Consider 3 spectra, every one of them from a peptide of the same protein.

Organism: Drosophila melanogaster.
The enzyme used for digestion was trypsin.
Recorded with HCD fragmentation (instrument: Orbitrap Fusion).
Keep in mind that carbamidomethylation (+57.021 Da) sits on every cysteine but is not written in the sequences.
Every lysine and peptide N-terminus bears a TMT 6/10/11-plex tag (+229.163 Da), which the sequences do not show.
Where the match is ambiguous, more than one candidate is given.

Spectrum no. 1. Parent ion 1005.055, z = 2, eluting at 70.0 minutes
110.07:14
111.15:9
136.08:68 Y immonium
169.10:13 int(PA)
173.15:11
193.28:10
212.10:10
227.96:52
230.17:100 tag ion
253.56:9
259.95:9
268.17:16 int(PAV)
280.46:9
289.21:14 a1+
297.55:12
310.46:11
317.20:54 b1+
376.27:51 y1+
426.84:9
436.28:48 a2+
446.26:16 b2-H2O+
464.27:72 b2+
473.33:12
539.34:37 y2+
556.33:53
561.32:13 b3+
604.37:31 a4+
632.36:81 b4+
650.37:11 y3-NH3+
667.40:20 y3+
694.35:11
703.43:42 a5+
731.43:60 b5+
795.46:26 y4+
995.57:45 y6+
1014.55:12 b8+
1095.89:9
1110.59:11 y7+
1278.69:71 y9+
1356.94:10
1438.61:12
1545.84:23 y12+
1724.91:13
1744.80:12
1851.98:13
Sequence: SFPAVPAN[Deamidated]SLQQYK
Assignment confidence: 99%

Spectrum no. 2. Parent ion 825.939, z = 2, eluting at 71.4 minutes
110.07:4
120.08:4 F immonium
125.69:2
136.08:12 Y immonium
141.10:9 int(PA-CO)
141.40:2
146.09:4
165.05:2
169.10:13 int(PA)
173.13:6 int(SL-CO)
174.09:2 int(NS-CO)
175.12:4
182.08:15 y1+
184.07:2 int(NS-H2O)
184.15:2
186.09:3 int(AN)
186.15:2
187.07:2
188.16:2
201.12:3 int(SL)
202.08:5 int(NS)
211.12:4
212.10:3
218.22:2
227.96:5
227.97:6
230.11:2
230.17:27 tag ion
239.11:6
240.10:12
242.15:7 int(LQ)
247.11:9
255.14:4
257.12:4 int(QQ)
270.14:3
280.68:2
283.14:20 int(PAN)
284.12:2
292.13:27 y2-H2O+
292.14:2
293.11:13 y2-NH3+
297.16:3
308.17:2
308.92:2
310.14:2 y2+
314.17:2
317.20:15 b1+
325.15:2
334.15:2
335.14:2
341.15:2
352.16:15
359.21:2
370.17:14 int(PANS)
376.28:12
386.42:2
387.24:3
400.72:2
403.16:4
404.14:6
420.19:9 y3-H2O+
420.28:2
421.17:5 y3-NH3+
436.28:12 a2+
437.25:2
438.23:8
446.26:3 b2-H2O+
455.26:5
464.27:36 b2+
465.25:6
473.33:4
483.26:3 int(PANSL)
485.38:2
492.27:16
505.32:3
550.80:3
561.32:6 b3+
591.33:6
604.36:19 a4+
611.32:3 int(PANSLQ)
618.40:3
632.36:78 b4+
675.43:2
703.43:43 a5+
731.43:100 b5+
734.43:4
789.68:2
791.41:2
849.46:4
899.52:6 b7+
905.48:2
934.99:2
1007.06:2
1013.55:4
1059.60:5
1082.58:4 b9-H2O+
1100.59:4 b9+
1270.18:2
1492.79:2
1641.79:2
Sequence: SFPAVPANSLQQY
Assignment confidence: 99%

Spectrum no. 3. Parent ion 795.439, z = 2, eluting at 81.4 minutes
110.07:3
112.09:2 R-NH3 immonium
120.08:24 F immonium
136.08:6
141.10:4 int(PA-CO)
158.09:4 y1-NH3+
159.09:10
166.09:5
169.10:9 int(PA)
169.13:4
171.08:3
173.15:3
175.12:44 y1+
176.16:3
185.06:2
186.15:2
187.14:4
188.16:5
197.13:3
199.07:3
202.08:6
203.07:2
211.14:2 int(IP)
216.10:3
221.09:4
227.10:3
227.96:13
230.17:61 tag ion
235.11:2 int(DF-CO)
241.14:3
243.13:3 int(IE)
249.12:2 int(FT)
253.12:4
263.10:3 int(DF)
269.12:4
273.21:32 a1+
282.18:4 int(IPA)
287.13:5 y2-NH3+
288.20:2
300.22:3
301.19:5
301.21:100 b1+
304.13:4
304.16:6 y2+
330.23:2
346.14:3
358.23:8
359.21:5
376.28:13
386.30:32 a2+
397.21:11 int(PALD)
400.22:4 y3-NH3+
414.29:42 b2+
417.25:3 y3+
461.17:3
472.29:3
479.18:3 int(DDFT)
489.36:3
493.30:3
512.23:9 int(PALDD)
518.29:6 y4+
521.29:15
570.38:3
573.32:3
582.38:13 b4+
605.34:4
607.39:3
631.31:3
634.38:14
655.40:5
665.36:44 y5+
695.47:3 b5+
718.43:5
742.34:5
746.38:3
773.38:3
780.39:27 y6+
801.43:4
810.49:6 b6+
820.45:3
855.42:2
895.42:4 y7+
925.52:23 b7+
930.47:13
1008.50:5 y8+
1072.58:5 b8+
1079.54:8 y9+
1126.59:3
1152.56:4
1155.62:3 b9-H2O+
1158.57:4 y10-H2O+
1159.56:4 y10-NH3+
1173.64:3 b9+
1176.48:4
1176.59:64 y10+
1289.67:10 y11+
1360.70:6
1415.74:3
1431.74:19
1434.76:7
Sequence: AIPALDDFTIER
Assignment confidence: 99%

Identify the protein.
Vitellogenin-1 (Yp1, P02843).

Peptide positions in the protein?
AIPALDDFTIER (46-57), SFPAVPANSLQQY (364-376), SFPAVPANSLQQYK (364-377).

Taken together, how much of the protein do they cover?
They cover 6% of the protein, 26 of its 439 residues.